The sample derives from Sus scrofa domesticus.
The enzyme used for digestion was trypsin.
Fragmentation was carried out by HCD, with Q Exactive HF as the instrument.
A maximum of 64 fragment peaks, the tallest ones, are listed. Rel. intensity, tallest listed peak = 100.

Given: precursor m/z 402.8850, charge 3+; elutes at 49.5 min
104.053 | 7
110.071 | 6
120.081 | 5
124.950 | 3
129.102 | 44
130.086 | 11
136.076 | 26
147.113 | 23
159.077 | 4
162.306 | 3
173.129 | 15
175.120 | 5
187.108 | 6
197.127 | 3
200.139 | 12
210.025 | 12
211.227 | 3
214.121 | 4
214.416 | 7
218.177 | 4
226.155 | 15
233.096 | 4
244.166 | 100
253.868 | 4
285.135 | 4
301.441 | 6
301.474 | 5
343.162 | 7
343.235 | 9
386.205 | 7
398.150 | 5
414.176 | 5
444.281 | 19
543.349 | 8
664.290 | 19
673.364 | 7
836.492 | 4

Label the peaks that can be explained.
147.113 is y1 +K, 244.166 is y2 +P, 343.235 is y3 +V, 444.281 is y4 +T, 543.349 is y5 +V, 200.139 is b2 +AK, 386.205 is b4 +GE, 664.290 is b6 +YD, 129.102 is y1-18, 130.086 is y1-17, 226.155 is y2-18, 120.081 is b3-18^2, 197.127 is int. VP, 136.076 is immonium Y

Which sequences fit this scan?
AKGEYDVTVPK (confidence 99%)

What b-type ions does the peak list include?
b2, b4 and b6.